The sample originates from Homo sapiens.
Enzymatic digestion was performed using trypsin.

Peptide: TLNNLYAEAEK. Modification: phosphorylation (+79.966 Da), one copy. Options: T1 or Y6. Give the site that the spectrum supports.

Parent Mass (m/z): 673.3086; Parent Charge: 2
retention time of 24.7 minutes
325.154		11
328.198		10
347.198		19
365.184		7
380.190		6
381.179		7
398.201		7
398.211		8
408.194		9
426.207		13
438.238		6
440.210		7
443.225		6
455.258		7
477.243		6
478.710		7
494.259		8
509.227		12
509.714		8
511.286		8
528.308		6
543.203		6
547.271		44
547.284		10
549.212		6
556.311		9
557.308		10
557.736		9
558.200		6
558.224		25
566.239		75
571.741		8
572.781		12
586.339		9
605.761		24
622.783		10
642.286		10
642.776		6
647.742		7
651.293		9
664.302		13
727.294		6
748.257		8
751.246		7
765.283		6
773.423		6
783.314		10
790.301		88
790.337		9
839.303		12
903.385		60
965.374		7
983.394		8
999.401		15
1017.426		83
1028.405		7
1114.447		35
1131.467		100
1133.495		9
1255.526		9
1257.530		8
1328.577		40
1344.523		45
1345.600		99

The signal assigned to y6 at 790.301, y8 at 1017.426 and y9 at 1131.467 is compatible with Y6 and not with T1. Result: site Y6, TLNNLY(ph)AEAEK.

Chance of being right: 99%
Assignments:
  347.20 y3
  547.27 y5
  790.30 y6
  903.39 y7
  1017.43 y8
  509.23 y8++
  1131.47 y9
  566.24 y9++
  622.78 y10++
  443.23 b4
  556.31 b5
  999.40 b8
  1114.45 y9-NH3
  557.74 y9-NH3++
  664.30 p-H2O++
  1345.60 p
  455.26 int(LNNL)